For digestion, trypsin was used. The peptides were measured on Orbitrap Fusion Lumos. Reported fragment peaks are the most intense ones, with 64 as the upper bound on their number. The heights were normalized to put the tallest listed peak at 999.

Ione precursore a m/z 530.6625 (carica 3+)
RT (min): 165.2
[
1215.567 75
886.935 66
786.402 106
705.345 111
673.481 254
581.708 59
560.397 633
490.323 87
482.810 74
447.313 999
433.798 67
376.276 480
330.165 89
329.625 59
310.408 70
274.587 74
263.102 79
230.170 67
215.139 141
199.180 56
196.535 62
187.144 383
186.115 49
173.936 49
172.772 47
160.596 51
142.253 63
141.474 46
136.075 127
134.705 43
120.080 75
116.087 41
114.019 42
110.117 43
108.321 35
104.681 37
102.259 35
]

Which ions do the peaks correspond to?
376.276 y1 +K(tmt); 447.313 y2 +A; 560.397 y3 +L; 673.481 y4 +L; 215.139 b2 +TL; 330.165 b3 +D; 705.345 b6 +FID; 786.402 b7-H2O; 187.144 a2; 263.102 DF internal; 120.080 Imm-F; 230.170 cleaved tag

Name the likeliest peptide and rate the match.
{"TLDFIDVLLLAK(tmt)": "secure, 99%"}

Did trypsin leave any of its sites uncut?
None present.

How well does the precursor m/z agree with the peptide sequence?
The theoretical m/z is 530.6620, which gives an error of +0.9 ppm.